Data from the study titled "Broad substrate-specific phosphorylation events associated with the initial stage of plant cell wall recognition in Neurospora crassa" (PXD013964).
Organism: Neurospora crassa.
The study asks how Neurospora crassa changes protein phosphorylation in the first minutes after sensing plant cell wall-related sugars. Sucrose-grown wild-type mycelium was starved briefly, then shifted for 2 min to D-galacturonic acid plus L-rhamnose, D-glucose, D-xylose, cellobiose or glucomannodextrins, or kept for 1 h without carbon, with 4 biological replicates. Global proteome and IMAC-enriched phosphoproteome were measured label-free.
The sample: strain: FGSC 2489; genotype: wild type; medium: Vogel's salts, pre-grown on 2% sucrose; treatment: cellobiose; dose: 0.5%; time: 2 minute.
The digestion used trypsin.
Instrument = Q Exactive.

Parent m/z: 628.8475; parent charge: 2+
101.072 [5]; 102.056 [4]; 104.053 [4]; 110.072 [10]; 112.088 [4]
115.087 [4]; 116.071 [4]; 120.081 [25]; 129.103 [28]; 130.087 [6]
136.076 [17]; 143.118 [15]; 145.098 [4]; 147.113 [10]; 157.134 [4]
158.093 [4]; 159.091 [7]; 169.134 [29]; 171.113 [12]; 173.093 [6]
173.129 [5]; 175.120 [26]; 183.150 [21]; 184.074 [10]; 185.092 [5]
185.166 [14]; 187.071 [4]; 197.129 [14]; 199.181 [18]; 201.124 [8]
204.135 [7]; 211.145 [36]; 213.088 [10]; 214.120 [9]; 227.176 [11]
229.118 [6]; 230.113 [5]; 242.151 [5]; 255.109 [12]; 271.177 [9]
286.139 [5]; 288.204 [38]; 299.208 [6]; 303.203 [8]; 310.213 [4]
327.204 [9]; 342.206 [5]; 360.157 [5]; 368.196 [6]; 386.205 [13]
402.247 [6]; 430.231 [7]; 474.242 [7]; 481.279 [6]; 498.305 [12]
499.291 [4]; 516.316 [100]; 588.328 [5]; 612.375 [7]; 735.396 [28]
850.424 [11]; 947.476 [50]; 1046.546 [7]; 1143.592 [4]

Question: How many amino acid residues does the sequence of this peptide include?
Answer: Number of residues: 11.

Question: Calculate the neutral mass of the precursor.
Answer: 1255.680 Da. Working: subtract the proton mass 1.00728 from the m/z, then multiply by 2.

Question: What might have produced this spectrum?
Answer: IPVPDFWGGLR [highly likely]

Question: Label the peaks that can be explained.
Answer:
175.120 y(1)
288.204 y(2)
402.247 y(4)
588.328 y(5)
735.396 y(6)
850.424 y(7)
947.476 y(8)
474.242 y(8)²⁺
1046.546 y(9)
1143.592 y(10)
211.145 b(2)
310.213 b(3)
158.093 y(1)-NH3
271.177 y(2)-NH3
183.150 a(2)
360.157 int(PDF)
112.088 immonium R-NH3
120.081 immonium F
159.091 immonium W

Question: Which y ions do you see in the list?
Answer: y1, y2, y4, y5, y6, y7, y8, y9 and y10.

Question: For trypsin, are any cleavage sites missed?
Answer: Count: 0.

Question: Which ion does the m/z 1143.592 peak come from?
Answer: m/z 1143.592 is due to y(10), that is, the last 10 residues (PVPDFWGGLR), charge 1+.

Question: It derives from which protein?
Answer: pyridoxal 5'-phosphate synthase (pdx-4, Q7S8J8), residues 247 to 257.